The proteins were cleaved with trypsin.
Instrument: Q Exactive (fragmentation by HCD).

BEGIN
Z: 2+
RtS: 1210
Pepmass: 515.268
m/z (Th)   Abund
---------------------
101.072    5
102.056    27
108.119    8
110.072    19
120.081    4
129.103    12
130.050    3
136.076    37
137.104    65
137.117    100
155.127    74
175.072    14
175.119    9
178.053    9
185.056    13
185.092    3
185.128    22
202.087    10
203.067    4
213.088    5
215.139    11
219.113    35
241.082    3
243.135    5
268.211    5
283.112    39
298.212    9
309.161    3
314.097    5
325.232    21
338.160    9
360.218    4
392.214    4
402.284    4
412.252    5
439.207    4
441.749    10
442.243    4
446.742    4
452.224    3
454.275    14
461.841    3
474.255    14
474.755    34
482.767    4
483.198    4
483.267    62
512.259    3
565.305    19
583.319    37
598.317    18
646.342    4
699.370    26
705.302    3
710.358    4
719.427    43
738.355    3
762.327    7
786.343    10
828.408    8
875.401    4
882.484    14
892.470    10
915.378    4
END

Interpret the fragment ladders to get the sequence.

The precursor ion at m/z 515.268 carries charge 2+, so its neutral mass is 1028.521 Da.

For the y series, read from the C-terminus and start from water plus a proton (19.018):
y1 155.127: +136.109 = K(+8.01)
y2 268.211: +113.084 = L/I
y3 325.232: +57.021 = G
y4 454.275: +129.043 = E
y5 583.319: +129.044 = E
y6 719.427: +136.108 = K(+8.01)
y7 882.484: +163.057 = Y
Last y ion to whole peptide (MH+): 147.04 = M(+15.99)

Beginning at a proton (1.007), read the b ions from the N-terminus:
b? 705.302: +704.295 = a gap of unknown composition
b? 762.327: +57.025 = G
b? 875.401: +113.074 = L/I
From the final b ion to the whole peptide (MH+ minus water): 136.12 = K(+8.01)

We match the spectrum to M[Oxidation]YK[Label:13C(6)15N(2)]EEGLK[Label:13C(6)15N(2)], calculated mass 1028.518 Da. The ladders do not distinguish L from I.

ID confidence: 0.99
Assignments: 155.127 (y1); 268.211 (y2); 325.232 (y3); 454.275 (y4); 583.319 (y5); 719.427 (y6); 360.218 (y6^2); 882.484 (y7); 441.749 (y7^2); 705.302 (b5); 762.327 (b6); 875.401 (b7); 137.117 (y1-H2O); 565.305 (y5-H2O); 512.259 (b4-CH4SO); 283.112 (a2); 483.267 (precursor-CH4SO^2); 452.224 (K[Label:13C(6)15N(2)]EEG internal); 102.056 (immonium E); 136.076 (immonium Y)